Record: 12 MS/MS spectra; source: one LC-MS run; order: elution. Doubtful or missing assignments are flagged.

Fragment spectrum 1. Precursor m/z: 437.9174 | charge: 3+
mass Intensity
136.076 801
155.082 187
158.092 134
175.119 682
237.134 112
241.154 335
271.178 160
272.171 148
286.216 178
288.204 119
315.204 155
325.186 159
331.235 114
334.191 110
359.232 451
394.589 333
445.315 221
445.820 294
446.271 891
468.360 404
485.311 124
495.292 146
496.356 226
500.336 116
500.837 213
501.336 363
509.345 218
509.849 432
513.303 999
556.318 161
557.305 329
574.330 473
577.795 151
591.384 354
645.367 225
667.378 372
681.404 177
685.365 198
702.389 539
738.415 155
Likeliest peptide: TK[Dimethyl]TPGPGAQSALR - 0.85
Modified residues: dimethylation on K2 | Mass error: -0.2 ppm | Source protein: Small ribosomal subunit protein uS11 (Rps14, P62264)
Peaks accounted for:
m/z 155.082: int. PG
m/z 158.092: y1-NH3
m/z 175.119: y1
m/z 241.154: b2-NH3
m/z 271.178: y2-NH3
m/z 288.204: y2
m/z 325.186: b7-H2O++
m/z 331.235: a3
m/z 334.191: b7++
m/z 359.232: b3
m/z 446.271: y4
m/z 485.311: a5
m/z 495.292: b5-H2O
m/z 513.303: b5
m/z 556.318: y5-H2O
m/z 557.305: y5-NH3
m/z 574.330: y5
m/z 645.367: y6
m/z 667.378: b7
m/z 685.365: y7-NH3
m/z 702.389: y7
m/z 738.415: b8

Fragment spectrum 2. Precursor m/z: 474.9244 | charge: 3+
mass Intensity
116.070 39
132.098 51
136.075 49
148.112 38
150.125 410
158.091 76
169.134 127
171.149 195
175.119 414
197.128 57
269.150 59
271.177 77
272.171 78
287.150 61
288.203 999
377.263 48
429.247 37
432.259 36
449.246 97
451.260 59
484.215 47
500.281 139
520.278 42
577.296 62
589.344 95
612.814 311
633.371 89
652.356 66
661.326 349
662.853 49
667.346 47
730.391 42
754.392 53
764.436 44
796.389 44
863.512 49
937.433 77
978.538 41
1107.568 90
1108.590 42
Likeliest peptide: VVANSK[Dimethyl]ESYELR - 0.85
Modified residues: dimethylation on K6 | Mass error: -0.1 ppm | Source protein: Large ribosomal subunit protein eL22 (Rpl22, P67984)
Peaks accounted for:
m/z 136.075: imm(Y)
m/z 158.091: y1-NH3
m/z 171.149: a2
m/z 175.119: y1
m/z 271.177: y2-NH3
m/z 288.203: y2
m/z 429.247: int. ANSK[Dimethyl]
m/z 520.278: y8++
m/z 577.296: y9++
m/z 612.814: y10++
m/z 667.346: y5
m/z 796.389: y6

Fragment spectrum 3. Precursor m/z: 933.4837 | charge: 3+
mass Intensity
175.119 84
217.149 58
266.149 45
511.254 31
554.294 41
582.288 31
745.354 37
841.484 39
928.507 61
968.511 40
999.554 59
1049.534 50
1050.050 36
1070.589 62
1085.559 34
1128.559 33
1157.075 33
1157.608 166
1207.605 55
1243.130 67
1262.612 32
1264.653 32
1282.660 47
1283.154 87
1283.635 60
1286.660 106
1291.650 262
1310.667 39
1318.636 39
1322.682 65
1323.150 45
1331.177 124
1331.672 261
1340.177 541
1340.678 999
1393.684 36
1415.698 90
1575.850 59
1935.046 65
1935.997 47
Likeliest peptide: [Dimethyl:2H(4)]-SPPATGSAYGSSQK[Dimethyl:2H(4)]EESAASGGAAYSK[Dimethyl:2H(4)]R - 0.90
Modified residues: a deuterated dimethyl label on the N-terminus, a deuterated dimethyl label on K14 and a deuterated dimethyl label on K27 | Mass error: +0.7 ppm | Source protein: Thyroid hormone receptor-associated protein 3 (Thrap3, Q569Z6)
Peaks accounted for:
m/z 175.119: y1
m/z 217.149: b2
m/z 266.149: int. PPA
m/z 511.254: int. PPATGS
m/z 841.484: y8
m/z 928.507: y9
m/z 999.554: y10
m/z 1049.534: y20++
m/z 1070.589: y11
m/z 1128.559: y22++
m/z 1157.075: y23++
m/z 1157.608: y12
m/z 1207.605: y24++
m/z 1243.130: y25++
m/z 1282.660: y26-H2O++
m/z 1283.154: y26-NH3++
m/z 1286.660: y13
m/z 1291.650: y26++
m/z 1331.177: y27-H2O++
m/z 1331.672: y27-NH3++
m/z 1340.177: y27++
m/z 1340.678: y27++ isotope
m/z 1415.698: y14
m/z 1575.850: y15

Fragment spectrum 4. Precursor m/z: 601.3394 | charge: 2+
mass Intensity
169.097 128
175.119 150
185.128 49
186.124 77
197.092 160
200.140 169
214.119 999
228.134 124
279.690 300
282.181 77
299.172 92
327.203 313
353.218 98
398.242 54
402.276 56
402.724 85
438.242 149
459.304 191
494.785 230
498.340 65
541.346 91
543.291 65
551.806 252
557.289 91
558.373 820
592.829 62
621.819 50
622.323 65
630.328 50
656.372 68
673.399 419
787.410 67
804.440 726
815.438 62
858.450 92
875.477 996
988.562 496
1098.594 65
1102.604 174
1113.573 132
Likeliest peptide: VNLAMDVGK[Dimethyl]AR - 0.85
Modified residues: dimethylation on K9 | Mass error: -0.5 ppm | Source protein: Pyruvate kinase PKM (Pkm, P52480)
Peaks accounted for:
m/z 175.119: y1
m/z 185.128: int. LA
m/z 186.124: a2
m/z 197.092: b2-NH3
m/z 200.140: int. NL-CO
m/z 214.119: b2
m/z 228.134: int. NL
m/z 279.690: y5++
m/z 299.172: int. NLA
m/z 327.203: b3
m/z 398.242: b4
m/z 402.724: y7++
m/z 438.242: y8++
m/z 459.304: y4
m/z 494.785: y9++
m/z 541.346: y5-NH3
m/z 543.291: y10-NH3++
m/z 551.806: y10++
m/z 558.373: y5
m/z 592.829: precursor-NH3++
m/z 656.372: y6-NH3
m/z 673.399: y6
m/z 787.410: y7-NH3
m/z 804.440: y7
m/z 858.450: y8-NH3
m/z 875.477: y8
m/z 988.562: y9
m/z 1102.604: y10

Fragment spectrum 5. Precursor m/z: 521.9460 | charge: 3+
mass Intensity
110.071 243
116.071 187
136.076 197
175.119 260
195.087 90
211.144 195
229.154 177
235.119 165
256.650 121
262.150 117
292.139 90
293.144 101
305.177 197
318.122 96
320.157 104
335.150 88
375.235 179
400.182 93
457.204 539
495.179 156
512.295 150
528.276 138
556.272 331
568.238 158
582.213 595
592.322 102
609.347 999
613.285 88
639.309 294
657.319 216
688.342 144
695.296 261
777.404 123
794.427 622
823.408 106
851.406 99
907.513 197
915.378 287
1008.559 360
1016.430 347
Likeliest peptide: [Dimethyl]-AGGEGGVTLGQPHLSR - 0.90
Modified residues: dimethylation on the N-terminus | Mass error: -0.2 ppm | Source protein: Eukaryotic translation initiation factor 2 subunit 3, X-linked (Eif2s3x, Q9Z0N1)
Peaks accounted for:
m/z 110.071: imm(H)
m/z 175.119: y1
m/z 235.119: int. PH
m/z 256.650: y4++
m/z 262.150: y2
m/z 305.177: y5++
m/z 375.235: y3
m/z 400.182: b5
m/z 457.204: b6
m/z 512.295: y4
m/z 528.276: a7
m/z 556.272: b7
m/z 592.322: y5-NH3
m/z 609.347: y5
m/z 639.309: b8-H2O
m/z 657.319: b8
m/z 777.404: y7-NH3
m/z 794.427: y7
m/z 907.513: y8
m/z 1008.559: y9

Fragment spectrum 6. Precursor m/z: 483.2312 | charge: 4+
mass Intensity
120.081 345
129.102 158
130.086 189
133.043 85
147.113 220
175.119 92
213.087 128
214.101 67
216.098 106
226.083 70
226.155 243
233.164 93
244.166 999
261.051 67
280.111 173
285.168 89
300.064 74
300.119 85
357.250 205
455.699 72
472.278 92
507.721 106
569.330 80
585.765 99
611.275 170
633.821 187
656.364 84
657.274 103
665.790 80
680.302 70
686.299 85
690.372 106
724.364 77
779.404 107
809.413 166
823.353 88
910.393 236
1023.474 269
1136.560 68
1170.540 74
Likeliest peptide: NEC[Carbamidomethyl]FLSHK[Dimethyl]DDSPDLPK - 0.80
Peaks accounted for:
m/z 120.081: imm(F)
m/z 129.102: y1-H2O
m/z 130.086: y1-NH3
m/z 133.043: imm(C(cam))
m/z 147.113: y1
m/z 213.087: int. PD
m/z 216.098: a2
m/z 226.083: b2-H2O
m/z 226.155: y2-H2O
m/z 244.166: y2
m/z 285.168: y5++
m/z 300.119: int. DSP
m/z 357.250: y3
m/z 472.278: y4
m/z 569.330: y5
m/z 633.821: y11++
m/z 656.364: y6

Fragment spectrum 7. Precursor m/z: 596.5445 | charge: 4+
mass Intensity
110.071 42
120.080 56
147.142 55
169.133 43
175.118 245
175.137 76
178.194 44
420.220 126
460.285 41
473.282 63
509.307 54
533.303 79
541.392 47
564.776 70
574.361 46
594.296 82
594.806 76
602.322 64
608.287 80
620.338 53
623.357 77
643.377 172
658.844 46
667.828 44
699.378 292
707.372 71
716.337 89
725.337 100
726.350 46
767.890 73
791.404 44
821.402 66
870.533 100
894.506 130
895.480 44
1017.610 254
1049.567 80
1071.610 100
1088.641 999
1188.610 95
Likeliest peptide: none found

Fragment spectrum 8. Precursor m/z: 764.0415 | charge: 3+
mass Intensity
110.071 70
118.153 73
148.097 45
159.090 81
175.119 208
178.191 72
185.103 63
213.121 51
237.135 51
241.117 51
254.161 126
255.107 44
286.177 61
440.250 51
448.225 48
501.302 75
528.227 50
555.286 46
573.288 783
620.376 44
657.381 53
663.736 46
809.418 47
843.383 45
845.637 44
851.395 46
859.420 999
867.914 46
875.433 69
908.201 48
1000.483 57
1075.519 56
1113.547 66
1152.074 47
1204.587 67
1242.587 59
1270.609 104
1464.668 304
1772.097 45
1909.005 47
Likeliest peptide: K[Methyl]E[Methyl]ATDPRPYEAENAIESWR - 0.40
Peaks accounted for:
m/z 159.090: imm(W)
m/z 175.119: y1
m/z 254.161: int. PR
m/z 286.177: b2
m/z 440.250: b4-H2O
m/z 448.225: y3
m/z 555.286: b5-H2O
m/z 573.288: b5
m/z 809.418: b7-NH3
m/z 859.420: y14++
m/z 875.433: y7
m/z 1075.519: y9
m/z 1464.668: y12

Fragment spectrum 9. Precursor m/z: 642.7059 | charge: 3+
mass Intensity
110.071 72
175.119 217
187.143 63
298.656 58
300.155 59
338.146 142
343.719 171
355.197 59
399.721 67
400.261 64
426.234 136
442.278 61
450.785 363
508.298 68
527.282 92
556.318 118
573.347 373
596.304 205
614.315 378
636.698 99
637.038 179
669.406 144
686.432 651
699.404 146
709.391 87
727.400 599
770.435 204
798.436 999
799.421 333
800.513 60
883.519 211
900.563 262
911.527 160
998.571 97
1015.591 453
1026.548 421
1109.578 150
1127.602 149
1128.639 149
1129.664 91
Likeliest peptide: K[Dimethyl]EQLEAAASQK[Dimethyl]LGLLDR - 0.35
Peaks accounted for:
m/z 175.119: y1
m/z 343.719: y6++
m/z 355.197: b6-H2O++
m/z 399.721: b7++
m/z 426.234: b8-H2O++
m/z 556.318: y5-NH3
m/z 573.347: y5
m/z 636.698: precursor-H2O+++
m/z 637.038: precursor-NH3+++
m/z 669.406: y6-NH3
m/z 686.432: y6
m/z 699.404: a6
m/z 709.391: b6-H2O
m/z 727.400: b6
m/z 798.436: b7

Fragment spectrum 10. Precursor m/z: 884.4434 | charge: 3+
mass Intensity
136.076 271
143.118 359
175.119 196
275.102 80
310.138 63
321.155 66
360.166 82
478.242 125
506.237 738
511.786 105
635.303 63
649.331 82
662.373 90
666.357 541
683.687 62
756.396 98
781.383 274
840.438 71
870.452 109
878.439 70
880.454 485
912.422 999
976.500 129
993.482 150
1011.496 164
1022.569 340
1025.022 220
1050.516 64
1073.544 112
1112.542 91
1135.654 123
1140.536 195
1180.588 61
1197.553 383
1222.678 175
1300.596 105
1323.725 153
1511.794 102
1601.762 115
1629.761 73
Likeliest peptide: no confident match

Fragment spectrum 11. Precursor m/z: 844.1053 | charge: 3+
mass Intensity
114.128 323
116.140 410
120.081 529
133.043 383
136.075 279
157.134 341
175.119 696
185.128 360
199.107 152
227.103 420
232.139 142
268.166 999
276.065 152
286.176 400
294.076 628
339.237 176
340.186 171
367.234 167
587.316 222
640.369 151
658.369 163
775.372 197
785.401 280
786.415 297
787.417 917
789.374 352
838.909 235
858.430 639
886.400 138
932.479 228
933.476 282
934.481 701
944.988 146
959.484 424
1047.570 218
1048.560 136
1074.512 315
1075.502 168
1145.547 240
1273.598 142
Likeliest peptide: IGQE[Methyl]SLE[Methyl]FILVQADTPSSPSIDR - 0.35
Peaks accounted for:
m/z 120.081: imm(F)
m/z 175.119: y1
m/z 587.316: y5
m/z 785.401: b7
m/z 858.430: y8
m/z 932.479: b8
m/z 944.988: y17++
m/z 959.484: y9
m/z 1074.512: y10
m/z 1145.547: y11
m/z 1273.598: y12

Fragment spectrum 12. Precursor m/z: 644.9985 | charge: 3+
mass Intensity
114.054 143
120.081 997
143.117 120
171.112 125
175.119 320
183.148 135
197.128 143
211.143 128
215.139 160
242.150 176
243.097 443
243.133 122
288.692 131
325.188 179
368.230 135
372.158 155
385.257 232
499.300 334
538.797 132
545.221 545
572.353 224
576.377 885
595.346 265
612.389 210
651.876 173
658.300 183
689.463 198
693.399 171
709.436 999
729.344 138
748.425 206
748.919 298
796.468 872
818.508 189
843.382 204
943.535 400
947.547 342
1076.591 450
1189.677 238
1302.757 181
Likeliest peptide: ATEND[Methyl]IANFFSPLNPIR - 0.50; ATE[Methyl]NDIANFFSPLNPIR - 0.35
Positional isomers that this scan does not fully resolve.
Source protein: Heterogeneous nuclear ribonucleoprotein H3 (Hnrnph3, D3Z3N4)
Peaks accounted for (first sequence):
m/z 120.081: imm(F)
m/z 175.119: y1
m/z 183.148: int. PL-CO
m/z 211.143: int. PL
m/z 215.139: int. D[Methyl]I-CO
m/z 243.133: int. D[Methyl]I
m/z 325.188: int. PLN
m/z 368.230: y3-NH3
m/z 385.257: y3
m/z 499.300: y4
m/z 545.221: b5
m/z 612.389: y5
m/z 658.300: b6
m/z 709.436: y6
m/z 729.344: b7
m/z 796.468: y7
m/z 843.382: b8
m/z 943.535: y8

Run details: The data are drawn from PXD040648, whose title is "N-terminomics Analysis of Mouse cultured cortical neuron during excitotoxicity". The sample was prepared from Mus musculus. The study asks which neuronal proteins are proteolytically processed during glutamate-induced excitotoxicity, using N-terminomics (TAILS) on cultured mouse cortical neurons. Untreated neurons and neurons treated with 100 µM glutamate, with or without 20 µM calpeptin, for 30 or 240 min were differentially dimethyl-labelled and combined 1:1, in three biological replicates. These runs appear to be fractions of a calpeptin plus glutamate, 240 min, replicate 3 mix. RIPA lysates, acetone precipitation, reduction/alkylation, light/heavy formaldehyde dimethylation, 1:1 mixing, trypsin digestion, polyglycerol-aldehyde negative selection of N-terminal peptides (TAILS), SDB-RPS desalting, fractionation, LC-MS/MS on LTQ-Orbitrap. Conditions of this sample: strain: C57BL/6; material: primary cortical neurons (embryonic, 7 days in vitro); medium: neurobasal medium with B27; extract: N-terminal peptide enrichment (TAILS); fraction: fraction 2. The proteins underwent trypsin digestion. Spectra were acquired by HCD fragmentation; the instrument was LTQ Orbitrap.